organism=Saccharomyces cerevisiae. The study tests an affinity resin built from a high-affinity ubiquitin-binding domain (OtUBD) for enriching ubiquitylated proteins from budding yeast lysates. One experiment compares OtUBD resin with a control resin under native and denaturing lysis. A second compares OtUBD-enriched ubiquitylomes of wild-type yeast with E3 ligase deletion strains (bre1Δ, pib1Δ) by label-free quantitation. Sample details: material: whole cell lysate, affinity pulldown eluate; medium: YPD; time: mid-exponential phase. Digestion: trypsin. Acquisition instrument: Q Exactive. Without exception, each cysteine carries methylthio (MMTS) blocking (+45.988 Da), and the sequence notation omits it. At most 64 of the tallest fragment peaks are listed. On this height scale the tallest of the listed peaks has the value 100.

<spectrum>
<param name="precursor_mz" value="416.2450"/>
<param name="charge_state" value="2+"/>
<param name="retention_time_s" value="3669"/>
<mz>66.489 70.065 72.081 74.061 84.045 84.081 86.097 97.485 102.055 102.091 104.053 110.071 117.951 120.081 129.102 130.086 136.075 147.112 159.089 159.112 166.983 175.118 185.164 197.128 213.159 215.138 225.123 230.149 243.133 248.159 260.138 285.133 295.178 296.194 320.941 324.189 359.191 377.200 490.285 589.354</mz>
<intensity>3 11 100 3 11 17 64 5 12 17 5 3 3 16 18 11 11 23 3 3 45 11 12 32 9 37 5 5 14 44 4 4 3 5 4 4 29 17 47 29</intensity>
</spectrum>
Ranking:
#1 ELVLETK: 99%
PTMs: none; Elemental formula: C37H66N8O13; Share of listed intensity explained: 74%; Cleavages seen: 5 of 6; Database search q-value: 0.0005; Neutral mass: 830.475 Da
Ions assigned:
72.081 → imm V
74.061 → imm T
84.045 → imm E-18
84.081 → imm K-17
86.097 → imm L/I
102.055 → a1
129.102 → y1-18
130.086 → y1-17
147.112 → y1
185.164 → internal LV-28
213.159 → internal LV
215.138 → a2
225.123 → b2-18
230.149 → y2-18
243.133 → b2
248.159 → y2
295.178 → y5^2+
324.189 → b3-18
359.191 → y3-18
377.200 → y3
490.285 → y4
589.354 → y5